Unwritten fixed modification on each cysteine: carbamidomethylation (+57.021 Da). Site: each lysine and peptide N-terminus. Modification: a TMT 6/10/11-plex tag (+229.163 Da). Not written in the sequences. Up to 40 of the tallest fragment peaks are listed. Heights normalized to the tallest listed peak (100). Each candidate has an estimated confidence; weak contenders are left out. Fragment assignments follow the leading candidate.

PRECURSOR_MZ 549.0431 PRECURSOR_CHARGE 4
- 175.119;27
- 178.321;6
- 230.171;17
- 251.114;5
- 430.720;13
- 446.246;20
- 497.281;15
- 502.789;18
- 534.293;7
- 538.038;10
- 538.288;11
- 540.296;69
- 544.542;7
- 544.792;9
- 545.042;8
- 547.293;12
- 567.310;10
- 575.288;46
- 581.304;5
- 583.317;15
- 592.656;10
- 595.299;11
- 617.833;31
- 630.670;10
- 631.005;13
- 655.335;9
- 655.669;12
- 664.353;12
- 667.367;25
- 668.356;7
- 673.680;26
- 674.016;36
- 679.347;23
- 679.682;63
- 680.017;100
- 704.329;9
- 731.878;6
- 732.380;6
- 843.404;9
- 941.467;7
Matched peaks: 175.119 y1, 230.171 whole tag, 430.720 b5++, 446.246 b2, 497.281 y10+++, 502.789 y6++, 540.296 y11+++, 544.542 precursor-H2O++++, 544.792 precursor-NH3++++, 545.042 precursor-NH3++++ isotope, 547.293 a3, 567.310 y7++, 575.288 b3, 592.656 b11+++, 595.299 b8++, 617.833 y8++, 630.670 b12+++, 631.005 b12+++ isotope, 667.367 y9++, 673.680 b13+++, 674.016 b13+++ isotope, 704.329 b4, 843.404 b5-NH3
Candidate: SEEERVTETQKNER - confident
Mods: only the fixed ones
Formula: C84[13C]8H155N25[15N]2O34
Error: -0.3 ppm
Intensity explained: 60%
Backbone bonds with an ion: 10 of 13
Source protein: Radixin (RDX, P35241)
Residues: 510-523
Precursor neutral mass: 2192.143 Da

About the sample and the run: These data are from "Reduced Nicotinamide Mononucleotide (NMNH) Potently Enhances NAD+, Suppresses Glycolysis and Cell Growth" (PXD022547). Taxonomy: Homo sapiens. Protease: trypsin. Measured on Orbitrap Fusion Lumos (HCD).